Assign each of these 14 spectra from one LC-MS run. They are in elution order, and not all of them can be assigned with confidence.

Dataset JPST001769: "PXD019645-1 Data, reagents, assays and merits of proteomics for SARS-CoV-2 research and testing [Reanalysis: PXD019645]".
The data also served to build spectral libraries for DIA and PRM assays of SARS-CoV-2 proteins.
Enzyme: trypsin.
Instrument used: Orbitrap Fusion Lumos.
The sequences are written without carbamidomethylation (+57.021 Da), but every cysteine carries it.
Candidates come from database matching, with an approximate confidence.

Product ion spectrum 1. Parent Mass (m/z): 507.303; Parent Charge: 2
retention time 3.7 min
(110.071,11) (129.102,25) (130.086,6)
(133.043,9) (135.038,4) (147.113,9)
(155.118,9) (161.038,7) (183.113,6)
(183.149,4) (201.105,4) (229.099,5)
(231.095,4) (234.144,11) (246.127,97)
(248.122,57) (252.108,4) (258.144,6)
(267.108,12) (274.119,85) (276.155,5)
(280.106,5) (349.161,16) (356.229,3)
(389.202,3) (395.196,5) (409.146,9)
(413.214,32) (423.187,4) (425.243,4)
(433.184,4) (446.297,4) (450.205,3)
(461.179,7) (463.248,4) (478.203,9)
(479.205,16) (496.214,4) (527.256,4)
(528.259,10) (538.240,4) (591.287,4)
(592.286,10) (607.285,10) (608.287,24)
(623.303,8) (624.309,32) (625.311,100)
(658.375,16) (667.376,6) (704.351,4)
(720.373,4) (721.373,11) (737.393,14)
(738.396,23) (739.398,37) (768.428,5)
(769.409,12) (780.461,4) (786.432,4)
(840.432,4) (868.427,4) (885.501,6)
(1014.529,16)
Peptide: KVQPDVISK - 0.90
Peak identities: y1 = 147.113 | y2 = 234.144 | y4 = 446.297 | y6 = 658.375 | y7 = 786.432 | y8 = 885.501 | b3 = 356.229 | b6 = 667.376 | b7 = 780.461 | y1-H2O = 129.102 | y1-NH3 = 130.086 | y7-H2O = 768.428 | y7-NH3 = 769.409 | b8-H2O(2+) = 425.243

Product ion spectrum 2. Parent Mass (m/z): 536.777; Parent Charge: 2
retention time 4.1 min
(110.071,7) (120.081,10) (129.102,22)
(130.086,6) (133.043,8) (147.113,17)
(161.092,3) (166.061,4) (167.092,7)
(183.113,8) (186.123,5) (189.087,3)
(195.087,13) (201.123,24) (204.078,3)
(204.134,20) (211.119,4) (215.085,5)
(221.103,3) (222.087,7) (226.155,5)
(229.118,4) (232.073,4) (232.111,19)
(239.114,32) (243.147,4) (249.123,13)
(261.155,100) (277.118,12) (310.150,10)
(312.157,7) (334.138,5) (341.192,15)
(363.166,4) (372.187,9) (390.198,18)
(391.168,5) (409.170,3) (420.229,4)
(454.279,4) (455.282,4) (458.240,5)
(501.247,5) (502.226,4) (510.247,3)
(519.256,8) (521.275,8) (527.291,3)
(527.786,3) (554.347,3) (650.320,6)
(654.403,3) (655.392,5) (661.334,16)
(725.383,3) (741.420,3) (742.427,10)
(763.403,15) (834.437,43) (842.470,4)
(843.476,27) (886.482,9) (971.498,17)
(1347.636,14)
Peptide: THALETCLK - 0.99
Peak identities: y1 = 147.113 | y3 = 420.229 | y4 = 521.275 | y5 = 650.320 | y6 = 763.403 | y7 = 834.437 | y8 = 971.498 | b2 = 239.114 | b3 = 310.150 | y1-H2O = 129.102 | y1-NH3 = 130.086 | b2-H2O = 221.103 | a2 = 211.119 | imm H = 110.071 | imm C(cam) = 133.043
Likely interfering peptide: EVTSTVLHGK (2+, m/z 535.80): y2 = 204.134 | b2 = 229.118 | y3 = 341.192 | y4 = 454.279 | y7 = 741.420 | y8 = 842.470

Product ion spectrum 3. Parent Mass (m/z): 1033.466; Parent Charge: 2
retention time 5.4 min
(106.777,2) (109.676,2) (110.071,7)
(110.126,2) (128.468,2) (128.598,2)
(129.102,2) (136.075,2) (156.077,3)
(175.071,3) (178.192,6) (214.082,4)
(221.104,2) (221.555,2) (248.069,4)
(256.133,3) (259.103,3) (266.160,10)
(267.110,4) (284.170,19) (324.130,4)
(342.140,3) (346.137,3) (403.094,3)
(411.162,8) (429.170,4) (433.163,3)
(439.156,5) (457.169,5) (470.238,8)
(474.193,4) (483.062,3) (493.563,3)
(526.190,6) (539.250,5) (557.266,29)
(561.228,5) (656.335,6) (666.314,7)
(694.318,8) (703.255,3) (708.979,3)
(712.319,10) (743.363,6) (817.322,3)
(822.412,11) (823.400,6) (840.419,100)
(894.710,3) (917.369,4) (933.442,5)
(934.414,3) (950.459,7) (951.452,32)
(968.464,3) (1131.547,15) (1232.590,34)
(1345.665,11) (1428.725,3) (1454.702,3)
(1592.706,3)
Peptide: AGSSGNSCITYQPSVSGEHK - 0.99
Peak identities: y2 = 284.170 | y4 = 470.238 | y5 = 557.266 | y6 = 656.335 | y7 = 743.363 | y8 = 840.419 | y9 = 968.464 | y10 = 1131.547 | y11 = 1232.590 | y12 = 1345.665 | y14 = 1592.706 | b6 = 474.193 | b7 = 561.228 | y1-H2O = 129.102 | y2-H2O = 266.160 | y5-H2O = 539.250 | y8-H2O = 822.412 | y8-NH3 = 823.400 | y9-H2O = 950.459 | y9-NH3 = 951.452 | b5-H2O = 342.140 | b6-NH3 = 457.169 | b8-H2O = 703.255 | b9-NH3 = 817.322 | b10-H2O = 917.369 | int. SS = 175.071 | int. SC = 248.069 | int. SGN = 259.103 | int. EH = 267.110 | int. GEH = 324.130 | int. SSGN = 346.137 | int. SGEH = 411.162 | imm H = 110.071 | imm Y = 136.075

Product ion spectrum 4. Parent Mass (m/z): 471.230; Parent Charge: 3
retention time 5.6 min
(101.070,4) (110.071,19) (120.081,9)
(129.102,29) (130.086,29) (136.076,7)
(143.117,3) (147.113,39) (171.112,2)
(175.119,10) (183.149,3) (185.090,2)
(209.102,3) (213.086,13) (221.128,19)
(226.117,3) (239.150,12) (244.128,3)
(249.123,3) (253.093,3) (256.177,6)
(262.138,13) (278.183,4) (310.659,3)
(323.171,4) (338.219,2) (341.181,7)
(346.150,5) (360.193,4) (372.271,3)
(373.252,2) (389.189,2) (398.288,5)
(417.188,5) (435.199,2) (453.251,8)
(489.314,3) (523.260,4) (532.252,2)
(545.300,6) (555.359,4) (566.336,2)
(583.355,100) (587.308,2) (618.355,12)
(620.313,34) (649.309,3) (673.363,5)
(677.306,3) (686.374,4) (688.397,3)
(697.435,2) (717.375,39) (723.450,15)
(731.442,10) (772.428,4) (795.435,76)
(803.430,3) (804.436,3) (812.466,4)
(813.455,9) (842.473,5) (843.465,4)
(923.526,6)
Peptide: EPHAPYPPGYQR - 0.99
Peak identities: y1 = 175.119 | y4 = 523.260 | y4(2+) = 262.138 | y5 = 620.313 | y5(2+) = 310.659 | y6 = 717.375 | b4 = 435.199 | b5 = 532.252 | b3-H2O = 346.150 | b4-H2O = 417.188 | b4-H2O(2+) = 209.102 | b6-H2O = 677.306 | imm Q = 101.070 | imm H = 110.071 | imm Y = 136.076

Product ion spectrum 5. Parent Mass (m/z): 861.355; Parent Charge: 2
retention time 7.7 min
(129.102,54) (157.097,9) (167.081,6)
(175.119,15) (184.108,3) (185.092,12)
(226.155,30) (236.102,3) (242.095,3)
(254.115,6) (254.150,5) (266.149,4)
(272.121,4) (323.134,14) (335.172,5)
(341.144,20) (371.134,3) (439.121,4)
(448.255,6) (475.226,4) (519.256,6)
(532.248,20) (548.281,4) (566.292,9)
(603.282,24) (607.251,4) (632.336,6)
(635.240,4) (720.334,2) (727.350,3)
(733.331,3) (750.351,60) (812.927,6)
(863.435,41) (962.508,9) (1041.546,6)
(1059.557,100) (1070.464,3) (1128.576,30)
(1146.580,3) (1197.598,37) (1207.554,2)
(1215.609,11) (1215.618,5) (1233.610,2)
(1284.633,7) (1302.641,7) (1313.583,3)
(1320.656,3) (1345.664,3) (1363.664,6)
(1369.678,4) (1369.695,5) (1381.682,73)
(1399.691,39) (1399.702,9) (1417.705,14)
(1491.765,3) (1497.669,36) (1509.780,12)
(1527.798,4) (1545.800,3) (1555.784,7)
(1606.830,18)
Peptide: QMQEAEM(ox)MYQTGMK - 0.40; alternatively QMQEAEMM(ox)YQTGMK - 0.20; alternatively something unlisted - 0.40
These differ only in where the modification sits.
Peak identities (top candidate): y3 = 335.172 | y6 = 727.350 | y1-H2O = 129.102 | y9-CH4SO = 1070.464 | b2-H2O = 242.095 | b3-NH3 = 371.134

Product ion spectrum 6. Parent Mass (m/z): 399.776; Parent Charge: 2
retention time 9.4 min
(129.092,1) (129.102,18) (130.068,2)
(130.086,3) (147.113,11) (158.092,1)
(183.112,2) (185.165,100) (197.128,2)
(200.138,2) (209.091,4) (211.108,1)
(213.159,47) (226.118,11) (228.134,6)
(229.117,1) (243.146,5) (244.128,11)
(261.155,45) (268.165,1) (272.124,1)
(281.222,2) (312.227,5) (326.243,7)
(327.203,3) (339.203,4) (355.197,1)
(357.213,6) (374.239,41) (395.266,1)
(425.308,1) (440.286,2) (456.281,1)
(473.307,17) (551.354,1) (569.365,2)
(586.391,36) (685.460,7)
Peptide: LVLVLNK - 0.99
Peak identities: y1 = 147.113 | y2 = 261.155 | y3 = 374.239 | y4 = 473.307 | y5 = 586.391 | y6 = 685.460 | b2 = 213.159 | b3 = 326.243 | b4 = 425.308 | y1-H2O = 129.102 | y1-NH3 = 130.086 | y2-H2O = 243.146 | y2-NH3 = 244.128 | y3-NH3 = 357.213 | y4-NH3 = 456.281 | y5-NH3 = 569.365 | a2 = 185.165 | int. LN-CO = 200.138 | int. LN = 228.134 | int. VLV = 312.227 | int. VLN = 327.203 | int. LVLN = 440.286

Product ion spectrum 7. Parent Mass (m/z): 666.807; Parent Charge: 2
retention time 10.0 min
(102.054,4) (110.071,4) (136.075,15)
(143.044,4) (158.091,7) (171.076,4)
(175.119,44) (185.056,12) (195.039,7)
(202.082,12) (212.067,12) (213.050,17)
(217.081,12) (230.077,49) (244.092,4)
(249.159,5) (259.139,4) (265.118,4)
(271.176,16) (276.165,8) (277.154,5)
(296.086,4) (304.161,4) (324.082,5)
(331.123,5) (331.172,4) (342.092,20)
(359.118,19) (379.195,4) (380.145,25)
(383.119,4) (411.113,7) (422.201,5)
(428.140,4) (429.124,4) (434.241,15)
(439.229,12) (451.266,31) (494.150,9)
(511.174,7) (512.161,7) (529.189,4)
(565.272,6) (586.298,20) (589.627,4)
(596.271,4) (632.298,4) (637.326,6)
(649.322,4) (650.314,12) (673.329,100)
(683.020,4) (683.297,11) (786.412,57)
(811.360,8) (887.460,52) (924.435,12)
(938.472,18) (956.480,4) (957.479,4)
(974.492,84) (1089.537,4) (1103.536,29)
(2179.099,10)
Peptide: DNESTISFYTR - 0.99
Peak identities: y1 = 175.119 | y2 = 276.165 | y3 = 439.229 | y4 = 586.298 | y5 = 673.329 | y6 = 786.412 | y7 = 887.460 | y8 = 974.492 | y9 = 1103.536 | b2 = 230.077 | b3 = 359.118 | y1-NH3 = 158.091 | y2-NH3 = 259.139 | y3-NH3 = 422.201 | y8-H2O = 956.480 | b2-H2O = 212.067 | b2-NH3 = 213.050 | b3-NH3 = 342.092 | b4-H2O = 428.140 | b4-NH3 = 429.124 | b5-H2O = 529.189 | a2 = 202.082 | a3 = 331.123 | int. ES = 217.081 | int. NE = 244.092 | int. YT = 265.118 | imm E = 102.054 | imm Y = 136.075 | y8-H2O isotope = 957.479

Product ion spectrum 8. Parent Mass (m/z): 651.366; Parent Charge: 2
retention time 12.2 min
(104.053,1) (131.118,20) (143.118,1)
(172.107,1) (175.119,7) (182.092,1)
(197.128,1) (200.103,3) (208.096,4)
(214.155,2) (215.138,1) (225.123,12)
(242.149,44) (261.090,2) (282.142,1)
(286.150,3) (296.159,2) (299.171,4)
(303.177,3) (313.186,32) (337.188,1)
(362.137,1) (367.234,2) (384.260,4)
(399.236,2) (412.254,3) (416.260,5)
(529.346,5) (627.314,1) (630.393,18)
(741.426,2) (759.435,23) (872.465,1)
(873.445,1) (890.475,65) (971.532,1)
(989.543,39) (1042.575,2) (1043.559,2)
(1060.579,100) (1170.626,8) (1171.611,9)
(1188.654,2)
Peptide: LQAVMETLLQR - 0.99
Peak identities: y1 = 175.119 | y2 = 303.177 | y3 = 416.260 | y4 = 529.346 | y5 = 630.393 | y6 = 759.435 | y7 = 890.475 | y8 = 989.543 | y9 = 1060.579 | b2 = 242.149 | b3 = 313.186 | b4 = 412.254 | y2-NH3 = 286.150 | y3-NH3 = 399.236 | y6-H2O = 741.426 | y7-H2O = 872.465 | y7-NH3 = 873.445 | y8-H2O = 971.532 | y9-H2O = 1042.575 | y9-NH3 = 1043.559 | y10-H2O = 1170.626 | y10-NH3 = 1171.611 | b2-NH3 = 225.123 | b3-NH3 = 296.159 | a2 = 214.155 | a4 = 384.260 | int. QA-CO = 172.107 | int. TL-H2O = 197.128 | int. QA = 200.103 | int. TL = 215.138 | int. ME = 261.090 | int. QAV = 299.171 | int. MET = 362.137 | imm M = 104.053

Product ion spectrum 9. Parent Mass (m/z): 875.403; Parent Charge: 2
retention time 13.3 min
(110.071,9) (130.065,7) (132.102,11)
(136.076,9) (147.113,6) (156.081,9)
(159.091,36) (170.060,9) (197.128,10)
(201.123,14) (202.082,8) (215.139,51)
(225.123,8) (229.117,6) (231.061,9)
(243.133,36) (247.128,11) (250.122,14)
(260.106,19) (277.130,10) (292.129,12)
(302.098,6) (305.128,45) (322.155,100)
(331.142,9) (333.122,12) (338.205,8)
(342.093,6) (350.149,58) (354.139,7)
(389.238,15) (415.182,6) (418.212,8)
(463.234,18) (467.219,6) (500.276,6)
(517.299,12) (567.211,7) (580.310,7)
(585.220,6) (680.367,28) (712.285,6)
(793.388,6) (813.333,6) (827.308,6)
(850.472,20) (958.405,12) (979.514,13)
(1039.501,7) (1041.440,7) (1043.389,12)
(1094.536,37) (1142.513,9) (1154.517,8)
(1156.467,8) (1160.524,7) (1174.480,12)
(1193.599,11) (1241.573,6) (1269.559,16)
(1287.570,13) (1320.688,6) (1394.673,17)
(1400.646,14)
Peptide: WYLLSEHSGSVEDDI - 0.99
Peak identities: y1 = 132.102 | y2 = 247.128 | y9 = 958.405 | y11 = 1174.480 | y12 = 1287.570 | y13 = 1400.646 | b2 = 350.149 | b3 = 463.234 | b10 = 1160.524 | y2-H2O = 229.117 | y11-H2O = 1156.467 | y12-H2O = 1269.559 | b10-H2O = 1142.513 | b11-H2O = 1241.573 | a2 = 322.155 | int. SEH = 354.139 | int. LSEH = 467.219 | imm H = 110.071 | imm Y = 136.076 | imm W = 159.091

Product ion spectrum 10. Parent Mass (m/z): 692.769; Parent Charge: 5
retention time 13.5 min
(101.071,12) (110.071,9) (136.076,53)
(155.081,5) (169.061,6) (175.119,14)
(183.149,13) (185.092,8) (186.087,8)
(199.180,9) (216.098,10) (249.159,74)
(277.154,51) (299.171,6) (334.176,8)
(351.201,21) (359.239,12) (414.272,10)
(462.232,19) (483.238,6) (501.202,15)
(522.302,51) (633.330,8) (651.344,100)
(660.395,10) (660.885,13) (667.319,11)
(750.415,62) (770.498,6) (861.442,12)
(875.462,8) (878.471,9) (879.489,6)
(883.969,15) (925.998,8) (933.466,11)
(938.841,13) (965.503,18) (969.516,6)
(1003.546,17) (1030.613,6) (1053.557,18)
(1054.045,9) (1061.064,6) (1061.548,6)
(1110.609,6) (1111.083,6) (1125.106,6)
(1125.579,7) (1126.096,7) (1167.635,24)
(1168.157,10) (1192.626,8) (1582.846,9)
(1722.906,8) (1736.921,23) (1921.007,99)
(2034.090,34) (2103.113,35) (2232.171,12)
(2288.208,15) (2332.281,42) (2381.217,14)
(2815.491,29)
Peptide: YLGQPSPFTHPHLLRPGEVTPGLSQVEYALR - 0.90
Peak identities: y1 = 175.119 | y3 = 359.239 | y4 = 522.302 | y5 = 651.344 | y6 = 750.415 | y7 = 878.471 | y8 = 965.503 | y21 = 2332.281 | y25(3+) = 938.841 | b2 = 277.154 | b3 = 334.176 | b4 = 462.232 | y5-H2O = 633.330 | y9-NH3 = 1061.548 | a2 = 249.159 | int. PG = 155.081 | int. PS = 185.092 | int. GQ = 186.087 | int. SQ = 216.098 | int. LGQ = 299.171 | int. PSPFTH = 667.319 | imm Q = 101.071 | imm H = 110.071 | imm Y = 136.076

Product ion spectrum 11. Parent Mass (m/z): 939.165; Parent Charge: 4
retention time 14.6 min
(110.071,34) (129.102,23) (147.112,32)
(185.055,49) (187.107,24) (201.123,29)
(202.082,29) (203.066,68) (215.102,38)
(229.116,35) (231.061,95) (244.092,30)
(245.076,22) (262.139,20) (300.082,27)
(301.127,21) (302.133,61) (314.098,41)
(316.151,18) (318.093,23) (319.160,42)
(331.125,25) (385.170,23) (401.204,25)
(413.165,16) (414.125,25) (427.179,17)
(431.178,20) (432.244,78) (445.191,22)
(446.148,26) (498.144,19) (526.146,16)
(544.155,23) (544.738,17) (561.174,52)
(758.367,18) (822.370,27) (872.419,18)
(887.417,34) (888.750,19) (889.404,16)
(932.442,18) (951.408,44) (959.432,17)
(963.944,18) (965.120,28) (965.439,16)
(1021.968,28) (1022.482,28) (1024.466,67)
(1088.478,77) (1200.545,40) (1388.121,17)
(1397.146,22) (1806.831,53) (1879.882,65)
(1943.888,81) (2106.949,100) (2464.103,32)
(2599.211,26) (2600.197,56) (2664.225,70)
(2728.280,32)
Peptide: DDSNESDVVESLDEIYHTGTFAQIHEM(ox)QDLGDK - 0.99
Peak identities: y1 = 147.112 | y2 = 262.139 | y3 = 319.160 | y4 = 432.244 | y7 = 822.370 | y8 = 951.408 | y9 = 1088.478 | y9(2+) = 544.738 | y16 = 1806.831 | y17 = 1943.888 | y18 = 2106.949 | y21 = 2464.103 | y23 = 2664.225 | y23(3+) = 888.750 | y24(2+) = 1397.146 | b2 = 231.061 | b3 = 318.093 | b5 = 561.174 | y1-H2O = 129.102 | y3-NH3 = 302.133 | y7-CH4SO = 758.367 | y9-CH4SO = 1024.466 | y17-CH4SO = 1879.882 | y17-NH3(2+) = 963.944 | y24-H2O(2+) = 1388.121 | b3-H2O = 300.082 | b4-H2O = 414.125 | b5-NH3 = 544.155 | a2 = 203.066 | int. DV-CO = 187.107 | int. SL = 201.123 | int. SN = 202.082 | int. DV = 215.102 | int. VE = 229.116 | int. NE = 244.092 | int. DE = 245.076 | int. YH = 301.127 | int. VES = 316.151 | int. SNE = 331.125 | int. SDVV = 401.204 | int. ESDV = 431.178 | int. ESLD = 445.191 | int. DSNE = 446.148 | imm H = 110.071

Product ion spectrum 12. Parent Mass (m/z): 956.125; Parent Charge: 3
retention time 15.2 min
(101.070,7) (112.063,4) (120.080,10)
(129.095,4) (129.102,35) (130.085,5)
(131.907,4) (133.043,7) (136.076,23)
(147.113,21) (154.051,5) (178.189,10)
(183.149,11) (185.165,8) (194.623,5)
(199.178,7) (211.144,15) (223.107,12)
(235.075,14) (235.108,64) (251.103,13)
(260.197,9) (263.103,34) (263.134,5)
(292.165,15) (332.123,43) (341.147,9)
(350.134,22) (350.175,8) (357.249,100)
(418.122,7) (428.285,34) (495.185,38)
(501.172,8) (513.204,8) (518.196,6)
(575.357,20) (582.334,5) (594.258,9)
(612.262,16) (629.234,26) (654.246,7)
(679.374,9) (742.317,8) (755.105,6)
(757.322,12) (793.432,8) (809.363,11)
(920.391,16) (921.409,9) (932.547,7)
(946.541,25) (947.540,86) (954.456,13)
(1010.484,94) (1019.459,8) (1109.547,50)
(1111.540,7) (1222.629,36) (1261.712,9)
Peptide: DFSYVYKPENCQILVGCSMFAPLK - 0.99
Peak identities: y1 = 147.113 | y2 = 260.197 | y3 = 357.249 | y4 = 428.285 | y5 = 575.357 | y7 = 793.432 | y9 = 1010.484 | y10 = 1109.547 | y11 = 1222.629 | b2 = 263.103 | b3 = 350.134 | b4 = 513.204 | b5 = 612.262 | y1-H2O = 129.102 | y1-NH3 = 130.085 | b3-H2O = 332.123 | b4-H2O = 495.185 | b5-H2O = 594.258 | b6-H2O = 757.322 | a2 = 235.108 | int. PL-CO = 183.149 | int. PL = 211.144 | int. SY-CO = 223.107 | int. SY = 251.103 | int. YK = 292.165 | int. PEN = 341.147 | int. PENC = 501.172 | int. PENCQ = 629.234 | int. PENCQI = 742.317 | imm Q = 101.070 | imm F = 120.080 | imm C(cam) = 133.043 | imm Y = 136.076

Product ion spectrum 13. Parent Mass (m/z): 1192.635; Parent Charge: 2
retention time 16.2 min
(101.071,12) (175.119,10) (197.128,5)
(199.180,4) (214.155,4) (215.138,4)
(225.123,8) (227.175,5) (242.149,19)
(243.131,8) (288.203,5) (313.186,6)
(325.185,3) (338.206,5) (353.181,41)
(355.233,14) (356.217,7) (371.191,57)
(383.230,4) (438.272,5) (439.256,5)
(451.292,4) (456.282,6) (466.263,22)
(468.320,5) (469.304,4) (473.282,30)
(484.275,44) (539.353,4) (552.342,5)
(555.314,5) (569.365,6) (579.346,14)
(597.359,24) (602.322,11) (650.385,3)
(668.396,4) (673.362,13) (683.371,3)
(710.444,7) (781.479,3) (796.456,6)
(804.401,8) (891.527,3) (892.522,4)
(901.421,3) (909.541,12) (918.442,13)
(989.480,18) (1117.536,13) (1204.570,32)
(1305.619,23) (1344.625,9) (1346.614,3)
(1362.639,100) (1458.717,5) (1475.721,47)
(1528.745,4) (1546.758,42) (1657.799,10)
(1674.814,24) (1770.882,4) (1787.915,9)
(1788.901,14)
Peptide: ELQLILQALGTSQANMAEGQLR - 0.99
Peak identities: y1 = 175.119 | y2 = 288.203 | y4 = 473.282 | y5 = 602.322 | y6 = 673.362 | y7 = 804.401 | y8 = 918.442 | y9 = 989.480 | y10 = 1117.536 | y11 = 1204.570 | y12 = 1305.619 | y13 = 1362.639 | y14 = 1475.721 | y15 = 1546.758 | y16 = 1674.814 | y17 = 1787.915 | b2 = 243.131 | b3 = 371.191 | b4 = 484.275 | b5 = 597.359 | b6 = 710.444 | b8 = 909.541 | y8-NH3 = 901.421 | y13-H2O = 1344.625 | y15-H2O = 1528.745 | y16-NH3 = 1657.799 | y17-NH3 = 1770.882 | b2-H2O = 225.123 | b3-H2O = 353.181 | b4-H2O = 466.263 | b5-H2O = 579.346 | b8-H2O = 891.527 | a2 = 215.138 | a4 = 456.282 | a5 = 569.365 | int. LI-CO = 199.180 | int. LQ-CO = 214.155 | int. LI = 227.175 | int. LQ = 242.149 | int. LQA = 313.186 | int. LQL = 355.233 | int. LQLI = 468.320 | imm Q = 101.071

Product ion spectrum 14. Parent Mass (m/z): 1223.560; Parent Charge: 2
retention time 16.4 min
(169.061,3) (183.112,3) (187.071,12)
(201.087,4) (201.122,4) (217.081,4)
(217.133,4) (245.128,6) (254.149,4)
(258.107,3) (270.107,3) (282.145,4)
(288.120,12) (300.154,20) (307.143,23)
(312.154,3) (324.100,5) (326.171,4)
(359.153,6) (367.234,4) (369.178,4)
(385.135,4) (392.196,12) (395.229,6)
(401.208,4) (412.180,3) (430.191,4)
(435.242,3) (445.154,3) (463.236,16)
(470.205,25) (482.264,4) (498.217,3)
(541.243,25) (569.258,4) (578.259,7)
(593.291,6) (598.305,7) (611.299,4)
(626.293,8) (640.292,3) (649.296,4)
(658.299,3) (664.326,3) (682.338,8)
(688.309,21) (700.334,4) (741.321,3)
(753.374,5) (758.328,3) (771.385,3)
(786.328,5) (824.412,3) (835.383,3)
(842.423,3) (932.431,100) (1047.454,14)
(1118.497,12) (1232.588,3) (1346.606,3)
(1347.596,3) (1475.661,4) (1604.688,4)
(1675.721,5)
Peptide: EGLLSEAAAEEDIADPFFAYCK - 0.99
Peak identities: y2 = 307.143 | y3 = 470.205 | y4 = 541.243 | y5 = 688.309 | y6 = 835.383 | y7 = 932.431 | y8 = 1047.454 | y9 = 1118.497 | y11 = 1346.606 | y13 = 1604.688 | y14 = 1675.721 | b2 = 187.071 | b3 = 300.154 | b8 = 771.385 | b9 = 842.423 | b2-H2O = 169.061 | b3-H2O = 282.145 | b4-H2O = 395.229 | b5-H2O = 482.264 | b6-H2O = 611.299 | b7-H2O = 682.338 | b8-H2O = 753.374 | b9-H2O = 824.412 | int. LS-H2O = 183.112 | int. EA = 201.087 | int. LS = 201.122 | int. SE = 217.081 | int. PF-CO = 217.133 | int. PF = 245.128 | int. SEA-H2O = 270.107 | int. SEA = 288.120 | int. YC = 324.100 | int. SEAA = 359.153 | int. PFF = 392.196 | int. AEED = 445.154 | int. PFFA = 463.236 | int. PFFAY = 626.293 | int. PFFAYC = 786.328